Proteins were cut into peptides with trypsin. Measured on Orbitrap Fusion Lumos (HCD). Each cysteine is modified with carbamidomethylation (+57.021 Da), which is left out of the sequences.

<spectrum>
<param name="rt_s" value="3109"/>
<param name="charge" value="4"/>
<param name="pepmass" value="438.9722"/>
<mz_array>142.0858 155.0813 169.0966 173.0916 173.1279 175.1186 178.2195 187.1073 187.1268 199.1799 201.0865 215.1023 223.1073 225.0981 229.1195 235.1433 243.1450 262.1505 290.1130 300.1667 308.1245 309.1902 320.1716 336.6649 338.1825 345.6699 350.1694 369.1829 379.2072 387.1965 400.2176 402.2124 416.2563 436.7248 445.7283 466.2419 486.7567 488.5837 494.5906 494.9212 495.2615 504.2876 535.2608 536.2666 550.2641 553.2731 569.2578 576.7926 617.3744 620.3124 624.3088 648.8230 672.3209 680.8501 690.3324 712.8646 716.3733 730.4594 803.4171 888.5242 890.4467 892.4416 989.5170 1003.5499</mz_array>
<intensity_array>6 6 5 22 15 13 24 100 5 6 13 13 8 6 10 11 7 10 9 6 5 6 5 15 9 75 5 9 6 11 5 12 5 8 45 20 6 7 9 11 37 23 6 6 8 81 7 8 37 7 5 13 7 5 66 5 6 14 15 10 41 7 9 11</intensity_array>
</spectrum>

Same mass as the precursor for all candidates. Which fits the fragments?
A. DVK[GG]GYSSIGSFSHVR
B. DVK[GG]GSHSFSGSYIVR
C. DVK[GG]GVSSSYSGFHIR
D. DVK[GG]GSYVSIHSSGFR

D, peptide DVK[GG]GSYVSIHSSGFR. The matched b and y ions number 7 for A, 6 for B, 6 for C and 16 for D.

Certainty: almost certain
Explained peaks: y1 at 175.12; a2 at 187.11; b2 at 215.10; internal-HS at 225.10; internal-GSY-H2O at 290.11; internal-K[GG]G at 300.17; internal-GSY at 308.12; internal-SIH-H2O at 320.17; y6-H2O²⁺ at 336.66; internal-SIH at 338.18; y6²⁺ at 345.67; internal-SYV at 350.17; y3 at 379.21; internal-K[GG]GS at 387.20; y7²⁺ at 402.21; y8-H2O²⁺ at 436.72; y8²⁺ at 445.73; y4 at 466.24; y9²⁺ at 495.26; y5-H2O at 535.26; internal-K[GG]GSY at 550.26; y5 at 553.27; y10²⁺ at 576.79; y11²⁺ at 620.31; y12²⁺ at 648.82; y6-H2O at 672.32; y6 at 690.33; y7 at 803.42; y8 at 890.45; y9 at 989.52